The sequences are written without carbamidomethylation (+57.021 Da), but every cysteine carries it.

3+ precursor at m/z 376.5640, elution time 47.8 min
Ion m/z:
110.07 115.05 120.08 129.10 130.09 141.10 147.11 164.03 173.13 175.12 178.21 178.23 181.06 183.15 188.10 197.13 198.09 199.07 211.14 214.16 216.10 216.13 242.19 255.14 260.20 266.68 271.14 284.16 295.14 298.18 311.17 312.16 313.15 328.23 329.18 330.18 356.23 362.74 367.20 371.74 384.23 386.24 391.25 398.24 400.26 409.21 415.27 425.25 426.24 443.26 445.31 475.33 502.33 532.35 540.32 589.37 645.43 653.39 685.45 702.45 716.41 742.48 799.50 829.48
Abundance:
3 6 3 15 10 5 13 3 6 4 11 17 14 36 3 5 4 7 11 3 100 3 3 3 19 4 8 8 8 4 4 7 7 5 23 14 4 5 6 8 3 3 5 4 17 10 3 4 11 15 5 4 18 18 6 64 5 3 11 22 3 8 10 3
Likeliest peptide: SQIPLSK[+114.0429]IK 99%
PTMs: a diglycine remnant of ubiquitin on K7
Formula: C50H90N14O15
Monoisotopic mass: 1126.6710 Da
Matched intensity: 69%
Backbone bonds with an ion: 7 of 8
Source protein: X-ray repair cross-complementing protein 5 (XRCC5, P13010)
Protein positions: 526-534
Assignments: 129.10 -> y(1)-H2O, 130.09 -> y(1)-NH3, 147.11 -> y(1), 183.15 -> IP-CO internal, 188.10 -> a(2), 198.09 -> b(2)-H2O, 199.07 -> b(2)-NH3, 211.14 -> IP internal, 216.10 -> b(2), 242.19 -> y(2)-H2O, 260.20 -> y(2), 298.18 -> PLS internal, 311.17 -> b(3)-H2O, 312.16 -> b(3)-NH3, 328.23 -> K[+114.0429]I-CO internal, 329.18 -> b(3), 330.18 -> SK[+114.0429] internal, 356.23 -> K[+114.0429]I internal, 391.25 -> y(6)-H2O^2+, 398.24 -> a(4), 400.26 -> y(6)^2+, 409.21 -> b(4)-NH3, 425.25 -> LSK[+114.0429]-H2O internal, 426.24 -> b(4), 443.26 -> LSK[+114.0429] internal, 502.33 -> y(3), 540.32 -> PLSK[+114.0429] internal, 589.37 -> y(4), 653.39 -> PLSK[+114.0429]I internal, 702.45 -> y(5), 799.50 -> y(6)

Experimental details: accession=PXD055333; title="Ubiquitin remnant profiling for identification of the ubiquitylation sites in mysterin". The specimen is from Homo sapiens. Conditions of this sample: strain: HEK293T; material: cells; extract: K-ε-GG ubiquitin remnant peptide enrichment. Protease used: trypsin. Mass spectrometer Orbitrap Fusion Lumos, fragmentation HCD.